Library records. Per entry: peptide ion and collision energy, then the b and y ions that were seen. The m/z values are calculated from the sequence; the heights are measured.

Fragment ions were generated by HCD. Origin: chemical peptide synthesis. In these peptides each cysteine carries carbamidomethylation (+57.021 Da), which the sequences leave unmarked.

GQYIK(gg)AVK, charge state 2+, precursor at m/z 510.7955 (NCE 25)
147.1128;160 (y(1))
186.0873;619 (b(2))
246.1812;50 (y(2))
317.2183;110 (y(3))
349.1506;220 (b(3))
418.2554;170 (y(6)++)
462.2347;40 (b(4))
482.2847;80 (y(7)++)
559.3562;310 (y(4))
672.4403;370 (y(5))
704.3726;40 (b(5))
775.4097;40 (b(6))
835.5036;999 (y(6))
874.4781;110 (b(7))

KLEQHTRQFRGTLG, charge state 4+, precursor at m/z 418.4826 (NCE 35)
189.1234;151 (y(2))
242.1863;75 (b(2))
371.2289;132 (b(3))
391.5476;94 (y(10)+++)
461.2531;94 (b(11)+++)
467.7645;151 (y(8)++)
494.9357;754 (b(12)+++)
514.9427;226 (y(13)+++)
518.2883;999 (y(9)++)
586.8178;659 (y(10)++)
636.3464;38 (b(5))
650.8471;679 (y(11)++)
715.3684;679 (y(12)++)
741.8998;57 (b(12)++)
778.4206;57 (y(7))

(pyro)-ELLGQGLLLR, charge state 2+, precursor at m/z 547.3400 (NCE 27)
175.1190;130 (y(1))
225.1234;20 (b(2))
288.2030;180 (y(2))
338.2074;290 (b(3))
350.2292;60 (y(6)++)
378.7400;30 (y(7)++)
395.2289;140 (b(4))
401.2871;300 (y(3))
435.2820;160 (y(8)++)
514.3712;80 (y(4))
523.2875;80 (b(5))
571.3926;999 (y(5))
580.3090;240 (b(6))
693.3930;70 (b(7))
699.4512;140 (y(6))
756.4727;490 (y(7))
806.4771;20 (b(8))
869.5567;20 (y(8))